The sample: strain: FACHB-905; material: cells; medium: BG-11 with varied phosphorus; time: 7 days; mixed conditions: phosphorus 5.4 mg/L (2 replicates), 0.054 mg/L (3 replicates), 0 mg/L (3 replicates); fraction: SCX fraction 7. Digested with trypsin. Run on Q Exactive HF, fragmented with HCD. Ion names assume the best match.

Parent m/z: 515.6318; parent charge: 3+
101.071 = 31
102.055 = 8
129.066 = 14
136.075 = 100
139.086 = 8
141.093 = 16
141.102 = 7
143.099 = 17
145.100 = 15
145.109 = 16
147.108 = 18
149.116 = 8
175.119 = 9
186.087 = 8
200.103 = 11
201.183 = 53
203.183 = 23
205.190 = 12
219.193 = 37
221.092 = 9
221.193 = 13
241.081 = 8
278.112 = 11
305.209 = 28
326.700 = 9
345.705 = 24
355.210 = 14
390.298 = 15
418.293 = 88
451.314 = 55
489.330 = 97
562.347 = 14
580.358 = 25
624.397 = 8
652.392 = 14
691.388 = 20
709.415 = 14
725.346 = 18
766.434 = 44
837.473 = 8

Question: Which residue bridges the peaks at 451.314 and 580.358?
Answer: They sit 129.044 apart, and that matches glutamate (E) (residue mass 129.043).

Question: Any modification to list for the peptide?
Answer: Yes. Modification(s): an iTRAQ 8-plex tag on the N-terminus and an iTRAQ 8-plex tag on K9.

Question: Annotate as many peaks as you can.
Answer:
136.08  imm. Y
489.33  b2
418.29  b1
451.31  y1
766.43  b5
101.07  imm. Q
305.21  cleaved tag
580.36  y2
345.71  y3-H2O(2+)
691.39  y3-NH3
390.30  a1
562.35  y2-H2O
129.07  internal-GA
652.39  b3
709.42  b4
200.10  internal-AQ
278.11  internal-YGG
221.09  internal-YG
837.47  b6
624.40  a3
186.09  internal-GGA
102.06  imm. E

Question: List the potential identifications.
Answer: [iTRAQ8plex]-IAYGGAQEK[iTRAQ8plex]
Match confidence: firm

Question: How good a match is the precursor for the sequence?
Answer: The deviation from the calculated m/z of 515.6346 is -5.4 ppm.

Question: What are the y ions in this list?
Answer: y1 and y2.

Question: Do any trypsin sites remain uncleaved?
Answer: None were missed.

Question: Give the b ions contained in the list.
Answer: b1, b2, b3, b4, b5 and b6.